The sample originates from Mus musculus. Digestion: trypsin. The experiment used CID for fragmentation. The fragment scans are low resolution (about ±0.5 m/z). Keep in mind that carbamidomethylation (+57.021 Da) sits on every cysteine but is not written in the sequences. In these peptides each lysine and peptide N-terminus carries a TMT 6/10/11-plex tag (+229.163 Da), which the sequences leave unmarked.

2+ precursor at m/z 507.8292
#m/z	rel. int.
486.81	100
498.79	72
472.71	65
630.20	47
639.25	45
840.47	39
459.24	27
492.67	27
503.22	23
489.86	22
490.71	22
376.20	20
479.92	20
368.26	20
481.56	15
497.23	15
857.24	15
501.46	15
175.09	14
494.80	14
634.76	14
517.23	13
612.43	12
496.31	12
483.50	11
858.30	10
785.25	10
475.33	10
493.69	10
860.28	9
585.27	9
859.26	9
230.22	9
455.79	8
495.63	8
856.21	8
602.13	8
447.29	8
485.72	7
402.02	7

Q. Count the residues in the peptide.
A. Its length is 7 residues.

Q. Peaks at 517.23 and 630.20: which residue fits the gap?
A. Measured gap 112.97 versus residue mass 113.08: a match to leucine or isoleucine (L/I).

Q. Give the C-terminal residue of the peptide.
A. That is arginine (R).

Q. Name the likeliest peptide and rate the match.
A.
1) SLSLPIR [0.90]

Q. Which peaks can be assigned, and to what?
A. 498.79 (prec-H2O^2); 630.20 (b4); 840.47 (b6); 175.09 (y1); 517.23 (b3); 612.43 (b4-H2O); 585.27 (y5)